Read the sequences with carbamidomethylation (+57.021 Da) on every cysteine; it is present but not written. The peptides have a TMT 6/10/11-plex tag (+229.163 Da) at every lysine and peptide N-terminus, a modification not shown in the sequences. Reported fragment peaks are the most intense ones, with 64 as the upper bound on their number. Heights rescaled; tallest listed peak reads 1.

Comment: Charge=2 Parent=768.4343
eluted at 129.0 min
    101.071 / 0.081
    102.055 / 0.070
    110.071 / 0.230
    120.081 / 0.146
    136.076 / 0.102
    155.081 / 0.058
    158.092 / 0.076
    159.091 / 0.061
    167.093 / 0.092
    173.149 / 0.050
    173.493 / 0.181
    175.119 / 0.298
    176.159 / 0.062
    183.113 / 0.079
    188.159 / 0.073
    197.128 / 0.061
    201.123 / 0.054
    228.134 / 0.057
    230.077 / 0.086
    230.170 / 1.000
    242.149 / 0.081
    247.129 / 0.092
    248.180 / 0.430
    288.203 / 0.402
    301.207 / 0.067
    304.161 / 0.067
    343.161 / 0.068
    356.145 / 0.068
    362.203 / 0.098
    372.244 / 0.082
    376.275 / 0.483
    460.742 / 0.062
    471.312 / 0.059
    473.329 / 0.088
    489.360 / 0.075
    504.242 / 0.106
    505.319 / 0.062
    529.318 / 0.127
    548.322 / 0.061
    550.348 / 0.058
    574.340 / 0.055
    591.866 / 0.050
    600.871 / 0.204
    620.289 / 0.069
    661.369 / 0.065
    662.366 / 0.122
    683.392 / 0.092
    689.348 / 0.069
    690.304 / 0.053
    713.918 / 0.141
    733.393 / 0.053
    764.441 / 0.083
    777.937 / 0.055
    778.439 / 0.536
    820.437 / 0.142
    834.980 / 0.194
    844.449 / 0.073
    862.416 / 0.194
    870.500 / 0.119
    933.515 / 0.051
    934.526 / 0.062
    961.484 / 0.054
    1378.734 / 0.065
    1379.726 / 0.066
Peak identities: 175.119 y1, 288.203 y2, 778.439 y6, 574.340 b4, 661.369 b5, 158.092 y1-NH3, 136.076 Imm-Y, 230.170 whole tag
Top candidate: SGLSSPVYIDLR
Probability: 90%
Also possible: none
Elemental formula: C66[13C]4H115N16[15N]O21
Precursor mass error: -1.1 ppm
Intensity explained: 31%
Backbone bonds with an ion: 5 of 11
Observed mass: 1534.854 Da
Residues whose order the peaks leave open: S1-S4, V7-D10

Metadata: Sample source (organism): Sus scrofa domesticus. Sample conditions: strain: Large White; material: myocardial tissue. Proteins were cut into peptides with trypsin. Mass spectrometer: Orbitrap Fusion. Fragmentation method: HCD.